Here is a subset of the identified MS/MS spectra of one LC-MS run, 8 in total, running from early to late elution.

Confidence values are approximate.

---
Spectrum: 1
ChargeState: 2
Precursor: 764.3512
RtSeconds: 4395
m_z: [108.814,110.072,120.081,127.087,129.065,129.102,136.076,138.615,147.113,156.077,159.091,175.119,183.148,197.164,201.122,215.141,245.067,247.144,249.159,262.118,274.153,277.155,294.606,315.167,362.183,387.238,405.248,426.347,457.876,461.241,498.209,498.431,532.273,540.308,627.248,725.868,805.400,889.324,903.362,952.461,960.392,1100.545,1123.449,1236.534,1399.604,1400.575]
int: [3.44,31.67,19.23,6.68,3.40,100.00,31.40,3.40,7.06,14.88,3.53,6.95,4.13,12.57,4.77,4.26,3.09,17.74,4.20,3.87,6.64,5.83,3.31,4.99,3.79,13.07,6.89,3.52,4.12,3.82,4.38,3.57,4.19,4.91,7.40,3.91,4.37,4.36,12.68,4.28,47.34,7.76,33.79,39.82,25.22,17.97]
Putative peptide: KYLYGFEEYC(cam)R - 99%
Elemental formula: C71H98N16O20S; Theoretical neutral mass: 1526.6864 Da
Peaks accounted for: F immonium 120.081, Y immonium 136.076, y1 175.119, internal YL-CO 249.159, b2-H2O 274.153, internal YL 277.155, b3-H2O 387.238, b3 405.248, y3 498.209, y4 627.248, y6 903.362, y7 960.392, y8 1123.449, y9 1236.534, y10 1399.604

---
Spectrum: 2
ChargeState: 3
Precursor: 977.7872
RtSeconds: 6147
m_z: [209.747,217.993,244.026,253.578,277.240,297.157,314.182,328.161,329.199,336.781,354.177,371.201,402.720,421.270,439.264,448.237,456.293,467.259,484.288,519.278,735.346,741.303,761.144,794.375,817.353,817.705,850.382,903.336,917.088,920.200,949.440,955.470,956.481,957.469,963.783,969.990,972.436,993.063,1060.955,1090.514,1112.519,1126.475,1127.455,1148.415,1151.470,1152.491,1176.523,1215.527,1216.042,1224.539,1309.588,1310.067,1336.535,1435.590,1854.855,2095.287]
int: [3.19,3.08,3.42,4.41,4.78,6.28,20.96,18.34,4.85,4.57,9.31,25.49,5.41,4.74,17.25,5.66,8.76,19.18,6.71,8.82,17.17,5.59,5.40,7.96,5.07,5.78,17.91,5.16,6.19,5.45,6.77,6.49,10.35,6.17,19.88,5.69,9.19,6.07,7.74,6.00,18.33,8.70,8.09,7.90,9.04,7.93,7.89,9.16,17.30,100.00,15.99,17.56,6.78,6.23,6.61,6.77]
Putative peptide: (carb)-AAKGIPVMGHSEGIC(cam)HMYVDSEASVDK - 90%
Elemental formula: C123H195N35O42S3; Theoretical neutral mass: 2930.3361 Da
Peaks accounted for: b3-NH3 297.157, b3 314.182, b4-NH3 354.177, b4 371.201, y4 448.237, a5 456.293, b5-NH3 467.259, b5 484.288, y5 519.278, y7 735.346, y8 850.382, y9 949.440, y19 2+ 1060.955, y10 1112.519, y20 2+ 1126.475, y22-H2O 2+ 1215.527, y22-NH3 2+ 1216.042, y22 2+ 1224.539, y24 2+ 1309.588

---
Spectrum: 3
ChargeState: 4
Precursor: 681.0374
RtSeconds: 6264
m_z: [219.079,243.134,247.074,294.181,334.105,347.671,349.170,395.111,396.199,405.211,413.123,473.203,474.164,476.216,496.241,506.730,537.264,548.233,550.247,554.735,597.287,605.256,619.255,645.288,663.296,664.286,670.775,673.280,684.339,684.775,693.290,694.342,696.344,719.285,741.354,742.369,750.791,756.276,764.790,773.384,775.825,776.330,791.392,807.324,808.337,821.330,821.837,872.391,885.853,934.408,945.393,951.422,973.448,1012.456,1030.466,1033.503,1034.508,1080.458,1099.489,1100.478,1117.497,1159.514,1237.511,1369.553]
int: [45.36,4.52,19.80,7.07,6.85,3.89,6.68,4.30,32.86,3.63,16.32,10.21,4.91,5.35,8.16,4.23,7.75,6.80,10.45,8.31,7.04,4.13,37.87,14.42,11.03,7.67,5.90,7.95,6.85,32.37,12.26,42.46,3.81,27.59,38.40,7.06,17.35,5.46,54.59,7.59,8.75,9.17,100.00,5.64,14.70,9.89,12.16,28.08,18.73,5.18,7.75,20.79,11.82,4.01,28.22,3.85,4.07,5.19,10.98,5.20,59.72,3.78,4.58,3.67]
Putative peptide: C(cam)DHPAGGIHYEMC(cam)IEC(cam)PPTFSDK - 99%
Elemental formula: C115H169N31O38S4; Theoretical neutral mass: 2720.1128 Da
Peaks accounted for: internal IE 243.134, y6 2+ 347.671, y3 349.170, b3-H2O 395.111, y7 2+ 396.199, b3 413.123, b9 2+ 473.203, y8 2+ 476.216, y4 496.241, internal PTFSD 548.233, b10 2+ 554.735, y5 597.287, b11 2+ 619.255, internal PPTFSD 645.288, b12 2+ 684.775, y6 694.342, b13 2+ 764.790, y7-H2O 773.384, y7 791.392, y13 2+ 807.324, b8 808.337, b14 2+ 821.330, b14 2+ isotope 821.837, b15 2+ 885.853, y8-NH3 934.408, b9 945.393, y8 951.422, y9 1080.458, b11 1237.511

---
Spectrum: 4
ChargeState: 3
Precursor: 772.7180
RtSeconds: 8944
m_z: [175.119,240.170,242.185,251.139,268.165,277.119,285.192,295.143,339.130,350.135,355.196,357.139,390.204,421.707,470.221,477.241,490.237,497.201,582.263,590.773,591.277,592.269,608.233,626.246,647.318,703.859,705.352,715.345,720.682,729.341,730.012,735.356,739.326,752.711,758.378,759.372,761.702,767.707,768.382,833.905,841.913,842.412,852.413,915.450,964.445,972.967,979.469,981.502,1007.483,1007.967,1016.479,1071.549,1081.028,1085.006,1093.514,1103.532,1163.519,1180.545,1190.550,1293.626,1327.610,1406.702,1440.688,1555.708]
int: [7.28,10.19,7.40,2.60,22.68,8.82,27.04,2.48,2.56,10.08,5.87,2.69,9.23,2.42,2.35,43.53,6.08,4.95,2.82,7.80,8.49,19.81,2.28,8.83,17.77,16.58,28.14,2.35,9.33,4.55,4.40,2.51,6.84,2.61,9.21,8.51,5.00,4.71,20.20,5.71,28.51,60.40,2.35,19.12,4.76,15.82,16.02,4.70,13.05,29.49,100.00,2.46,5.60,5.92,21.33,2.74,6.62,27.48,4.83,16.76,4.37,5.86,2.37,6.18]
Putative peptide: (carb)-IKSDFFELLSNHHLDSQSR - 95%
Elemental formula: C101H154N30O33; Theoretical neutral mass: 2315.1295 Da
Peaks accounted for: y1 175.119, b2-NH3 268.165, internal FE 277.119, b2 285.192, internal FF 295.143, internal SDF 350.135, b3-NH3 355.196, internal FEL 390.204, y7 2+ 421.707, b4-NH3 470.221, y4 477.241, y8 2+ 490.237, internal SDFF 497.201, y10-NH3 2+ 582.263, y10 2+ 590.773, y10 2+ isotope 591.277, y5 592.269, y11 2+ 647.318, y12 2+ 703.859, y6 705.352, y18 3+ 720.682, y13-H2O 2+ 759.372, y13 2+ 768.382, y14 2+ 841.913, y7 842.412, y15 2+ 915.450, y16-NH3 2+ 964.445, y16 2+ 972.967, y8 979.469, y17-H2O 2+ 1007.483, y17-NH3 2+ 1007.967, y17 2+ 1016.479, y9 1093.514, y10-NH3 1163.519, y10 1180.545, y11 1293.626, y12 1406.702

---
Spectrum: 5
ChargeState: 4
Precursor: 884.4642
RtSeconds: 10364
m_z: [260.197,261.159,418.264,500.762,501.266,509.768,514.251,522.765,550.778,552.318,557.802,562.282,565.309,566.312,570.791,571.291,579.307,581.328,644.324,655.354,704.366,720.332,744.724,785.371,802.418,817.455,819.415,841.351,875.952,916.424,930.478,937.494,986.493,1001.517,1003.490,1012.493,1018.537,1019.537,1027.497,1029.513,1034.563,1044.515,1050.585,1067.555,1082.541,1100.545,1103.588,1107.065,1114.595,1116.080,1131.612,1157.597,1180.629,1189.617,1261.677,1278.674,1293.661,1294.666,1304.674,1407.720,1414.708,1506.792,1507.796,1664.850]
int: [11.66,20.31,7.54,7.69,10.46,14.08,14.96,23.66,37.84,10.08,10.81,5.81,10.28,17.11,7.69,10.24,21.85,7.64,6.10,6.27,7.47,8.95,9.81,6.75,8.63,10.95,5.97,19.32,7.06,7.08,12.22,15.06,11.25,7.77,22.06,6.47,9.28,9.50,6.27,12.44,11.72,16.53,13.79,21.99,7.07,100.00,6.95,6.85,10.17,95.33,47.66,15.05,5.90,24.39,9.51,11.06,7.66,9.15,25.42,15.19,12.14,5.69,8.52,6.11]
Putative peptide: (carb)-KPGSKNFQNIFPPSATLHLSNIPPSVSEEDLK - 90%
Elemental formula: C158H248N42O50; Theoretical neutral mass: 3533.8154 Da
Peaks accounted for: y2 260.197, internal IF 261.159, b9-NH3 2+ 514.251, b9 2+ 522.765, y10 2+ 550.778, b10-NH3 2+ 570.791, b10-NH3 2+ isotope 571.291, b10 2+ 579.307, b11-NH3 2+ 644.324, b6 655.354, b7 802.418, y7 819.415, b8 930.478, y9 1003.490, b9-NH3 1027.497, b9 1044.515, y20 2+ 1067.555, y10-H2O 1082.541, y10 1100.545, y21-H2O 2+ 1107.065, y21 2+ 1116.080, b10 1157.597, y22 2+ 1189.617, y24-NH3 2+ 1294.666, b11 1304.674, y13 1414.708, y15 1664.850

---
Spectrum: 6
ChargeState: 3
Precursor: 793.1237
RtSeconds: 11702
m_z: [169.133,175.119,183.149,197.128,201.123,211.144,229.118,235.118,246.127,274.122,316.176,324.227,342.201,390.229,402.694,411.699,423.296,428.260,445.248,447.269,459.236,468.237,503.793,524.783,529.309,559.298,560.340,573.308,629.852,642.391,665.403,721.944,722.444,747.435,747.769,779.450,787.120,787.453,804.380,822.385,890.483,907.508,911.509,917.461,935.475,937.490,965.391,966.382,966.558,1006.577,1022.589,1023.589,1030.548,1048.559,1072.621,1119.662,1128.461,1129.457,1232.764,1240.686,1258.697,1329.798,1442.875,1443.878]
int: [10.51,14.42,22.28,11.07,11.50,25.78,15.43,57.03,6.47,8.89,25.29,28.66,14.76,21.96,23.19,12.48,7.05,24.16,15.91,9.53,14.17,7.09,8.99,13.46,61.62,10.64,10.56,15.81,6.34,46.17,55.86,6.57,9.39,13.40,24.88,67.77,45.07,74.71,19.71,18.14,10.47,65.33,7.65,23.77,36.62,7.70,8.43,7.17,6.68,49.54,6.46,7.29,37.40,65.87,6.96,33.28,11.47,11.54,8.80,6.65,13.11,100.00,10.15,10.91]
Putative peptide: HPVLC(cam)QSLLPILVQHITGPVR - 99%
Elemental formula: C108H181N31O27S; Theoretical neutral mass: 2376.3464 Da
Peaks accounted for: internal PV-CO 169.133, y1 175.119, internal LP-CO 183.149, internal PV 197.128, internal SL 201.123, internal LP 211.144, b2 235.118, internal LC(cam)-CO 246.127, internal LC(cam) 274.122, b3-H2O 316.176, internal LLP 324.227, y7 2+ 390.229, b7-H2O 2+ 402.694, b7 2+ 411.699, internal PILV 423.296, y4 428.260, y8-H2O 2+ 445.248, b4 447.269, b8-H2O 2+ 459.236, b8 2+ 468.237, y9 2+ 503.793, b9 2+ 524.783, y5 529.309, b10 2+ 573.308, b11 2+ 629.852, y6 642.391, y12 2+ 665.403, y13 2+ 721.944, y13 2+ isotope 722.444, y20 3+ 747.435, y20 3+ isotope 747.769, y7 779.450, precursor-H2O 3+ 787.120, precursor-NH3 3+ 787.453, b7-H2O 804.380, b7 822.385, y8-NH3 890.483, y8 907.508, b8-H2O 917.461, b8 935.475, y9 1006.577, y18 2+ 1022.589, b9-H2O 1030.548, b9 1048.559, y10 1119.662, b11-H2O 1240.686, b11 1258.697, y12 1329.798, y13 1442.875, y13 isotope 1443.878

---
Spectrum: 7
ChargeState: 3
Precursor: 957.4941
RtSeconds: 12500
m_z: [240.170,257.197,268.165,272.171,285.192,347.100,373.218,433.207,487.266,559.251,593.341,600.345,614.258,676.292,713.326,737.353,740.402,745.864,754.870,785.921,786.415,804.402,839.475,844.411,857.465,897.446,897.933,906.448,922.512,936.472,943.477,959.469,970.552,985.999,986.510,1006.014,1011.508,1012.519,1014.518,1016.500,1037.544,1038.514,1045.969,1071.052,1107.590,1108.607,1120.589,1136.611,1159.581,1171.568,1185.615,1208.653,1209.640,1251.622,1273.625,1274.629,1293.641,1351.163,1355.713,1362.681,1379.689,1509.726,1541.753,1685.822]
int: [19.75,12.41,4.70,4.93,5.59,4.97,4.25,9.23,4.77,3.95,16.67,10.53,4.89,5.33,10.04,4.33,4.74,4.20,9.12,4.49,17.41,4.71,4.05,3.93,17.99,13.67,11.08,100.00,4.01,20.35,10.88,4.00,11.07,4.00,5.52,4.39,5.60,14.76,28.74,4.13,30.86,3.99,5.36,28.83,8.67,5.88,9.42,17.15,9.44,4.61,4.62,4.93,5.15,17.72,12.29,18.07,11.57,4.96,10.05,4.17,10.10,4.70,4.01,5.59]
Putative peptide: (carb)-KLGC(cam)EVLGVSVDSQFTHLAWINTPR - 99%
Elemental formula: C127H200N36O38S; Theoretical neutral mass: 2869.4545 Da
Peaks accounted for: a2 257.197, b2-NH3 268.165, y2 272.171, b2 285.192, internal GC(cam)E 347.100, y3 373.218, y4 487.266, y5 600.345, b5-NH3 614.258, b6-NH3 713.326, y13 2+ 785.921, y6 786.415, y7 857.465, y16 2+ 936.472, y8 970.552, y17 2+ 985.999, y17 2+ isotope 986.510, y18-NH3 2+ 1006.014, y18 2+ 1014.518, y19 2+ 1071.052, y9 1107.590, y20 2+ 1120.589, b11 1185.615, y10 1208.653, y23 2+ 1293.641, y11 1355.713, y14 1685.822

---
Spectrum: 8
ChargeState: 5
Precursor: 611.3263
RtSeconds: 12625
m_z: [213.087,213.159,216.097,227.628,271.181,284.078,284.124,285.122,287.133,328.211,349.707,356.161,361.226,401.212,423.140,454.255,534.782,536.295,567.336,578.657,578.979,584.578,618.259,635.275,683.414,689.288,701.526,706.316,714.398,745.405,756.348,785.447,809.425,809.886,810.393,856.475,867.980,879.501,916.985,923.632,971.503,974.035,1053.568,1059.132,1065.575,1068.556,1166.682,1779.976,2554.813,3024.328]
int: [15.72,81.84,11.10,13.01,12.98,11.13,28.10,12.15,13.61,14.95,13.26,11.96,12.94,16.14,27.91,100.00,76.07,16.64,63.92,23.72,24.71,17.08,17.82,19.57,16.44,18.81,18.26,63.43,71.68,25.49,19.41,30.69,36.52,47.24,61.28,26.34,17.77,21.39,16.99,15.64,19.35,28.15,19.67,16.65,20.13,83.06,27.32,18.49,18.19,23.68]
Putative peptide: TGGAFSNALSSLNVLRPGEIPDAAFIHAAR - 90%
Elemental formula: C135H214N40O41; Theoretical neutral mass: 3051.5890 Da
Peaks accounted for: internal PD 213.087, internal VL 213.159, b3 216.097, y4 2+ 227.628, internal PGE 284.124, b4 287.133, y4 454.255, y10 2+ 534.782, y5 567.336, y16 3+ 578.657, b7-NH3 618.259, b7 635.275, b8-NH3 689.288, b8 706.316, y6 714.398, y21 3+ 745.405, y7 785.447, y8 856.475, y9 971.503, y18 2+ 974.035, y20-NH3 2+ 1065.575, y10 1068.556

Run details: The sample was prepared from Homo sapiens. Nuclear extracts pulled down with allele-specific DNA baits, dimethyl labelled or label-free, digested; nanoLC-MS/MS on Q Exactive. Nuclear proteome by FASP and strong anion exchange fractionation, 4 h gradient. Conditions of this sample: strain: LoVo. The peptides come from proteins digested with trypsin. Precursor fragmentation: HCD.